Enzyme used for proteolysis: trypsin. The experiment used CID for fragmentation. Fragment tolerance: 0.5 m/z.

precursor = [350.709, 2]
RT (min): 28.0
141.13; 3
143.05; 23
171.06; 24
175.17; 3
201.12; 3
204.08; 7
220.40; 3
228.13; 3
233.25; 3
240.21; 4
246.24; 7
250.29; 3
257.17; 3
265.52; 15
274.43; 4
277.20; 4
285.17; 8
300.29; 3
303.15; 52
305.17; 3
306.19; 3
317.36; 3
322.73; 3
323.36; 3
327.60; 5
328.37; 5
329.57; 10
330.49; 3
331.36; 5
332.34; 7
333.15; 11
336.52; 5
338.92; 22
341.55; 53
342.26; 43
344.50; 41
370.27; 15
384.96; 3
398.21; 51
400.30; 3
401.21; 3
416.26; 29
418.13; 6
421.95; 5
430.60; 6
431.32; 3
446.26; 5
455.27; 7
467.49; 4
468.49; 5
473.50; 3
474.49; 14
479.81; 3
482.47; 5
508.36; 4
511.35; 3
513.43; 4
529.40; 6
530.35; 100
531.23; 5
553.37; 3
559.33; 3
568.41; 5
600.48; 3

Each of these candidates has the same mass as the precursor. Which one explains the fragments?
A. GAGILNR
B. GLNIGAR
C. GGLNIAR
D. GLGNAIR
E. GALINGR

Choice B, GLNIGAR.

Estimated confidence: 0.99
Labelled peaks: y1 at 175.17, y2 at 246.24, y3 at 303.15, y4 at 416.26, y5 at 530.35, y5++ at 265.52, b2 at 171.06, b3 at 285.17, b4 at 398.21, b5 at 455.27, y2-H2O at 228.13, b6-H2O at 508.36, a2 at 143.05, a3 at 257.17, a4 at 370.27, prec-H2O++ at 341.55, y5 isotope at 531.23